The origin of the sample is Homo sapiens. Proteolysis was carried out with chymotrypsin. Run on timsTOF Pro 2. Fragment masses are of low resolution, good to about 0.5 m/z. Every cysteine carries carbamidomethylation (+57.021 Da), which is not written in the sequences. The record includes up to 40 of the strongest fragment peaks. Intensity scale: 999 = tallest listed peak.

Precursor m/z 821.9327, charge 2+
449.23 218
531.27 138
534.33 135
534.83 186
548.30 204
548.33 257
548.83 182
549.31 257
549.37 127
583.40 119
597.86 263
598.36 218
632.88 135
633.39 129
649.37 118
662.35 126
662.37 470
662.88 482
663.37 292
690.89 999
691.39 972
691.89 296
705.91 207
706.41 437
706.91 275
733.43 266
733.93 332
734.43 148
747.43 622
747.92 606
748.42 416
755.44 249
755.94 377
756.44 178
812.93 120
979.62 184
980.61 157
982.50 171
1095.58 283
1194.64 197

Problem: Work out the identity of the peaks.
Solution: y4 449.23; y5 548.33; y9 979.62; b5 549.31; b9 982.50; b10 1095.58; b11 1194.64; b11(2+) 597.86; b12(2+) 662.37; b13(2+) 690.89; b14(2+) 747.43; b5-H2O or y5-NH3 531.27; prec-H2O(2+) 812.93

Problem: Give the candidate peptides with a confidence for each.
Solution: AKVIHDNFGIVEGLM
P(correct): 0.99
Competing matches: -

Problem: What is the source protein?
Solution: Glyceraldehyde-3-phosphate dehydrogenase (GAPDH, P04406), residues 161 to 175.

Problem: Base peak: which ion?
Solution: That peak, m/z 690.89, is b13(2+): the first 13 residues (AKVIHDNFGIVEG), charge 2+.

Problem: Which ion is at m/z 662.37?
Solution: The ion b12(2+) accounts for m/z 662.37: the first 12 residues (AKVIHDNFGIVE), charge 2+.